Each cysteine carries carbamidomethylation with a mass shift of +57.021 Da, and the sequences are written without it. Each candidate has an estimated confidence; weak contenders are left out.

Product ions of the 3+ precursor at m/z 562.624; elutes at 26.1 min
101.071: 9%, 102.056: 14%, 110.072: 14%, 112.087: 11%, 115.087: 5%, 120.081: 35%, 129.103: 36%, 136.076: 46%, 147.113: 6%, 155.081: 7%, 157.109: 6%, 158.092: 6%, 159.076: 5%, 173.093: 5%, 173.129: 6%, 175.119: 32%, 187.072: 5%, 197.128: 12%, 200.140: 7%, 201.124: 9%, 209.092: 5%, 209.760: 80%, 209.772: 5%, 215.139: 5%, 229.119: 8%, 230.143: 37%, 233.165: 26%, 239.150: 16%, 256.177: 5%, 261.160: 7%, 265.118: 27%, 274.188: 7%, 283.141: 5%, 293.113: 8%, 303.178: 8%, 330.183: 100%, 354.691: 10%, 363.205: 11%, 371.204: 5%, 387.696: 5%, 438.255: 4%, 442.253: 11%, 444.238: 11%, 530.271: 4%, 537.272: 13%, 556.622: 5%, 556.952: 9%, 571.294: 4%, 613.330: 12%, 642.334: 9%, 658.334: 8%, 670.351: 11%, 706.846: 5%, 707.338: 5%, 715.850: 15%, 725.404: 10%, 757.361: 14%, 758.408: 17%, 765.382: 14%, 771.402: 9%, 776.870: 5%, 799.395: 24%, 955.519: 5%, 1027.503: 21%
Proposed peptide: VRDLEGELDAEQRR 0.99
Modifications: none
Elemental formula: C68H116N24O26
Monoisotopic mass: 1684.8493 Da
Explained intensity: 55%
Bond coverage: 9 of 13
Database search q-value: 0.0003
Measured neutral mass: 1684.850 Da
Annotated peaks: Q immonium at 101.071; E immonium at 102.056; R-17 immonium at 112.087; b2-17^2+ at 120.081; y1-18 at 157.109; y1-17 at 158.092; EG-28 internal at 159.076; y1 at 175.119; EG internal at 187.072; DL-28 internal at 201.124; DL internal at 229.119; y3^2+ at 230.143; b2-17 at 239.150; b2 at 256.177; y5^2+ at 330.183; b3 at 371.204; y6^2+ at 387.696; y3-17 at 442.253; y7^2+ at 444.238; y9^2+ at 537.272; parent-18^3+ at 556.622; parent-17^3+ at 556.952; y4-17 at 571.294; b5 at 613.330; y5-17 at 642.334; y11^2+ at 658.334; b6 at 670.351; y12-18^2+ at 706.846; y12-17^2+ at 707.338; y12^2+ at 715.850; y6-17 at 757.361; a7 at 771.402; b7 at 799.395; b9 at 1027.503

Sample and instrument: The biological material was derived from Macrostomum lignano. Conditions of this sample: strain: DV1. Peptides were generated by digestion with trypsin. Which instrument and fragmentation? Q Exactive and HCD.